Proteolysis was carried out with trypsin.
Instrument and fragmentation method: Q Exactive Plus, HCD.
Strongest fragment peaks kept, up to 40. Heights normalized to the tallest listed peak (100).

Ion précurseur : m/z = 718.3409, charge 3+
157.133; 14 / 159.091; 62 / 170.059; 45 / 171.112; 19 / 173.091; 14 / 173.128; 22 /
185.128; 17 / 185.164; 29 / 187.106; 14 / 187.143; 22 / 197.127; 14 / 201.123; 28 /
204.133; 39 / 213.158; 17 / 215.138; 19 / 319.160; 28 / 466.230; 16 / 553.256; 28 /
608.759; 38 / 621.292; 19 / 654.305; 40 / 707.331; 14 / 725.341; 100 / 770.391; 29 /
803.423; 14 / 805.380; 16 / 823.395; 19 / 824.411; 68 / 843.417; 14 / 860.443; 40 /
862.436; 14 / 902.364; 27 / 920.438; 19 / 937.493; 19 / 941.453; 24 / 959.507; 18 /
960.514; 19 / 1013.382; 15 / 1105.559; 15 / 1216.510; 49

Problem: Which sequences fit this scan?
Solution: WQARIDGNC[Carbamidomethyl]DLVATSFDGK, 99%

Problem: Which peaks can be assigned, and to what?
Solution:
  725.341 y7
  824.411 y8
  159.091 imm. W
  1216.510 b10
  654.305 y6
  204.133 y2
  608.759 b10^2
  185.164 int. LV-28
  770.391 b6
  319.160 y3
  553.256 y5
  941.453 b8
  937.493 y9
  171.112 int. VA
  213.158 int. LV
  466.230 y4
  187.106 y2-17
  173.091 int. AT
  707.331 y7-18

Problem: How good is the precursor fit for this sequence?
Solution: The deviation from the calculated m/z of 718.3409 is +0.1 ppm.

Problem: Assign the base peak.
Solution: m/z 725.341 is identified as y7, representing the last 7 residues (ATSFDGK), charge 1+.

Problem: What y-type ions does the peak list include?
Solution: y2, y3, y4, y5, y6, y7, y8 and y9.